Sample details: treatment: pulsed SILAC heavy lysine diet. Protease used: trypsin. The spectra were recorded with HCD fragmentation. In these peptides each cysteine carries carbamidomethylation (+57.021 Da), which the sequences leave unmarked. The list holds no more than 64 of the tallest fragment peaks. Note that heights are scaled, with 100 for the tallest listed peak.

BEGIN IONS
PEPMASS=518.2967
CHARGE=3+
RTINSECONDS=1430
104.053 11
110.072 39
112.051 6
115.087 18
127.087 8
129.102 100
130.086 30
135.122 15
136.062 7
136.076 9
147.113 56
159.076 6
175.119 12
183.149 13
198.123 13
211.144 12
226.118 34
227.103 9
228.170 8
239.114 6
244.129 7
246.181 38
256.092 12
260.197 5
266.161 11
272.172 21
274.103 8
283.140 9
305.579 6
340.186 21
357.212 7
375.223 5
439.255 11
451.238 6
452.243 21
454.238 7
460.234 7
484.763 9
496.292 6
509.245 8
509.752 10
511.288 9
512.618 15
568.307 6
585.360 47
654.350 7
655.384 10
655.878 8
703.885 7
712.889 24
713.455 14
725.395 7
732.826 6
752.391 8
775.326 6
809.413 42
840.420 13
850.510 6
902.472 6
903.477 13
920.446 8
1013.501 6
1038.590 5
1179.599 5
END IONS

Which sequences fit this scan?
{"KDSALSTHKPIEVK": "almost certain, 99%"}

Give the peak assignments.
- y1, 147.11
- y2, 246.18
- y3, 375.22
- y5, 585.36
- y6, 713.46
- y7, 850.51
- y9, 1038.59
- y13(2+), 712.89
- b2, 244.13
- b8, 840.42
- b9(2+), 484.76
- b12(2+), 654.35
- b13(2+), 703.89
- y1-H2O, 129.10
- y1-NH3, 130.09
- y2-H2O, 228.17
- y3-H2O, 357.21
- y9-NH3(2+), 511.29
- b2-H2O, 226.12
- b2-NH3, 227.10
- precursor-NH3(3+), 512.62
- internal-SA, 159.08
- internal-PI-CO, 183.15
- internal-PI, 211.14
- internal-TH, 239.11
- internal-DSA-H2O, 256.09
- internal-HK, 266.16
- internal-DSA, 274.10
- internal-PIE, 340.19
- internal-PIEV, 439.26
- internal-STHK, 454.24
- immonium H, 110.07

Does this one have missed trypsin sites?
Cleavage did not occur after K1; the total is 1.